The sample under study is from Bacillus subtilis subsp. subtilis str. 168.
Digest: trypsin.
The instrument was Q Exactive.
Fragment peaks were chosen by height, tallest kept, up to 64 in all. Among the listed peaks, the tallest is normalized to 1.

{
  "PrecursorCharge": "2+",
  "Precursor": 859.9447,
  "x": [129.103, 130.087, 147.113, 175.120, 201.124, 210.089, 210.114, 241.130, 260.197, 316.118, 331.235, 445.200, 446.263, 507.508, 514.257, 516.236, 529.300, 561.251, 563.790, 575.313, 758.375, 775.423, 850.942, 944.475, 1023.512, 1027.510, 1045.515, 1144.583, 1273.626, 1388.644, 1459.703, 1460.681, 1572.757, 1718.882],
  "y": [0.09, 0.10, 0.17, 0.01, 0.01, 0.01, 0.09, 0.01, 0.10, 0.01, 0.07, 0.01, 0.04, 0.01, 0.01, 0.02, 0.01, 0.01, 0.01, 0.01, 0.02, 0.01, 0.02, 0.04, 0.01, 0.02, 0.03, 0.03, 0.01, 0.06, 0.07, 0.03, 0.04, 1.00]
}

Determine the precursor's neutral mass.
1717.875 Da. Working: subtract the proton mass 1.00728 from the m/z, then multiply by 2.

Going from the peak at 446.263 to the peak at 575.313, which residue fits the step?
Gap 129.050: glutamate (E), residue mass 129.043.

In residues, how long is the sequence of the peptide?
15 amino acid residues.

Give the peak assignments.
y1 +K 147.113
y2 +L 260.197
y3 +A 331.235
y4 +D 446.263
y5 +E 575.313
y7 +TV 775.423
b4 516.236
b6 +LE 758.375
b8 +SV 944.475
b9 +T 1045.515
b10 +V 1144.583
b11 +E 1273.626
b12 +D 1388.644
b13 +A 1459.703
b14 +L 1572.757
y1-H2O 129.103
y1-NH3 130.087
b2-NH3 241.130
b9-H2O 1027.510
b9-H2O++ 514.257
b10-H2O++ 563.790
precursor-H2O++ 850.942
precursor 1718.882
int(VT) 201.124

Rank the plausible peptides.
TREELESVTVEDALK
Posterior probability: 99%
Alternative assignments: nothing close

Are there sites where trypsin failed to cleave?
1; cleavage was missed after R2.

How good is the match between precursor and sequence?
We calculate m/z 859.9440, so the error is +0.8 ppm.

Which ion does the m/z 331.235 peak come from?
m/z 331.235: y3, the last 3 residues (ALK), charge 1+.